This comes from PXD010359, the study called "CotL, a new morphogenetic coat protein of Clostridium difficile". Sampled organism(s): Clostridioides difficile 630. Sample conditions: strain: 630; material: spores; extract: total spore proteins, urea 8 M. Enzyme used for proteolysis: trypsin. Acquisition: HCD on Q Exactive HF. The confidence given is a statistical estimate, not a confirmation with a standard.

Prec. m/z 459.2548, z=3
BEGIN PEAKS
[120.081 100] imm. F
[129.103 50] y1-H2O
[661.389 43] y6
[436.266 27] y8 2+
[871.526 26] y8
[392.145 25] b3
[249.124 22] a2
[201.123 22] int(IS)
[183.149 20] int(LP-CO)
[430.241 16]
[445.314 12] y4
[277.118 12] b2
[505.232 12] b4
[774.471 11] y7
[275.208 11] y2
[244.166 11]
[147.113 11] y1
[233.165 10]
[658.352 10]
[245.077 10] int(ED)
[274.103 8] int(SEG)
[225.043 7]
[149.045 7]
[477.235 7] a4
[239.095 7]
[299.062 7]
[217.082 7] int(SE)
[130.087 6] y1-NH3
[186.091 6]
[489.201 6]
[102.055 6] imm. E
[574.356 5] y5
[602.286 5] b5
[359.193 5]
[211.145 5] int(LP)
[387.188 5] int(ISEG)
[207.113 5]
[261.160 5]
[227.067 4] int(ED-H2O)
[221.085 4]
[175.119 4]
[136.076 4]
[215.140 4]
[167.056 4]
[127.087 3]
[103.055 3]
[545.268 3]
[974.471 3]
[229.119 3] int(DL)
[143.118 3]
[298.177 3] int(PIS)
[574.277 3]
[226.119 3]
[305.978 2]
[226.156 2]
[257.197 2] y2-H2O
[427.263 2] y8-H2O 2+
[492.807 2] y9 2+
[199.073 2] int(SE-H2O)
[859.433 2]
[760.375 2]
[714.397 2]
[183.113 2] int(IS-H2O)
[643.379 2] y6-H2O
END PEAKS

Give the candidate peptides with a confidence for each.
FEDLPISEGIKK - 99%

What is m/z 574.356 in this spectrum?
m/z 574.356 is y5: the last 5 residues (EGIKK), charge 1+.

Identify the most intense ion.
The annotation at m/z 120.081 is imm. F, which stands for the immonium ion of phenylalanine.

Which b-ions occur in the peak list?
b2, b3, b4 and b5.